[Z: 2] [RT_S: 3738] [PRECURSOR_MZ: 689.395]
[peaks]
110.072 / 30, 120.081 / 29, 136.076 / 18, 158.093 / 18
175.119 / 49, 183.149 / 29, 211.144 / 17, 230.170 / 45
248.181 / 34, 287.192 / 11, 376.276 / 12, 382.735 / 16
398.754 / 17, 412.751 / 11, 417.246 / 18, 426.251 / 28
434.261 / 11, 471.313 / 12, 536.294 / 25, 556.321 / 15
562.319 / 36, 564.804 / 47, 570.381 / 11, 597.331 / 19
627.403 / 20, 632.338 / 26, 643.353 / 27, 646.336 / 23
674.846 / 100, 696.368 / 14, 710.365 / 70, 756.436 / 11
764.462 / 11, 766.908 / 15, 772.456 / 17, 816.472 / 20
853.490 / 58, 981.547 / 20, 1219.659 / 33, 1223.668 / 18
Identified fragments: 120.081 (immonium F) | 158.093 (y1-NH3) | 175.119 (y1) | 230.170 (whole tag) | 287.192 (b1) | 434.261 (b2) | 562.319 (b3) | 772.456 (b5) | 816.472 (y7)
Putative peptide: [TMT6plex]-GFQPLVQGFR
ID confidence: 0.99
Modifications: a TMT 6/10/11-plex tag on the N-terminus; Chemical formula: C62[13C]4H101N16[15N]O15; Monoisotopic mass: 1376.7768 Da; Intensity explained: 23%; Bonds covered: 5 of 9; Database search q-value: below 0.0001; Measured neutral mass: 1376.775 Da; Order not fixed by the main ion series: P4-L5, V6-F9
Looks chimeric with: [TMT6plex]-AAVVGHSYGGYGALAVAGAPLSPVNAR [z=4] - 471.313 (b3) | 556.321 (y5) | 570.381 (b4) | 627.403 (b5) | 643.353 (y6) | 756.436 (y7) | 764.462 (b6) | 853.490 (y8) | 981.547 (y10)

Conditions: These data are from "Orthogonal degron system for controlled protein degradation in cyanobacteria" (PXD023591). Sample origin: Synechococcus elongatus PCC 7942 = FACHB-805. Recorded for this sample: strain: PCC 7942; method: TMT labelling, nanoLC-MS/MS Q Exactive HF-X, HCD DDA; mixed conditions: uninduced, 2 h induced, 4 h induced degron system (3 replicates each). Digestion of the proteins employed trypsin.